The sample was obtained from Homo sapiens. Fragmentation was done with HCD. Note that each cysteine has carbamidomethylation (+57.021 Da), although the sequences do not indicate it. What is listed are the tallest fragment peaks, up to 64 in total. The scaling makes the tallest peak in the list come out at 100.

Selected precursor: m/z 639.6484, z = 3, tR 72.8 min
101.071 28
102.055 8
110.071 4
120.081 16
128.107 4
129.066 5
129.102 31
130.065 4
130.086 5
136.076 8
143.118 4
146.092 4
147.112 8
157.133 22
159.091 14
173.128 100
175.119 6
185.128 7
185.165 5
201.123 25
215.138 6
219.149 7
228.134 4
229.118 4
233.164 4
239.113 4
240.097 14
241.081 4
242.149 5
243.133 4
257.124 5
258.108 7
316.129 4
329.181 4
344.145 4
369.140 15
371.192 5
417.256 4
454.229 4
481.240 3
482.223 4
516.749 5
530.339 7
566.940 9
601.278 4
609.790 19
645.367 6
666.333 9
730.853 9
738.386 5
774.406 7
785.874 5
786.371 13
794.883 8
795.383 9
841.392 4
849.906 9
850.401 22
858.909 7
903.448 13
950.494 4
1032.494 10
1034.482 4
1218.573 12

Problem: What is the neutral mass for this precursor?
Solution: By the relation M = (m/z − 1.00728) × 3, M is 1915.923 Da.

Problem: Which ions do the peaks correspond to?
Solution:
- 101.07: imm Q
- 102.06: imm E
- 129.10: y1-H2O
- 130.09: y1-NH3
- 147.11: y1
- 159.09: imm W
- 173.13: a2
- 201.12: b2
- 215.14: int. EI-CO
- 228.13: int. LN
- 229.12: int. DL
- 240.10: int. QE-H2O
- 242.15: int. LQ
- 243.13: int. EI
- 257.12: int. QQ
- 258.11: int. QE
- 316.13: int. WE
- 329.18: b3
- 371.19: int. QEI
- 417.26: y3
- 516.75: y8^2
- 530.34: y4
- 601.28: y9-NH3^2
- 609.79: y9^2
- 645.37: y5
- 666.33: y10^2
- 730.85: y11^2
- 774.41: y6
- 785.87: y12-H2O^2
- 786.37: y12-NH3^2
- 794.88: y12^2
- 795.38: y12^2+i
- 849.91: y13-H2O^2
- 850.40: y13-NH3^2
- 858.91: y13^2
- 903.45: y7
- 1032.49: y8
- 1218.57: y9

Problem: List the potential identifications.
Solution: SLQQEIWEEEDLNRK
Confidence: confident
Also possible: none

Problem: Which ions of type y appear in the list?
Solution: y1, y3, y4, y5, y6, y7, y8, y9, y10, y11, y12 and y13.

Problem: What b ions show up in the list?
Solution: b2 and b3.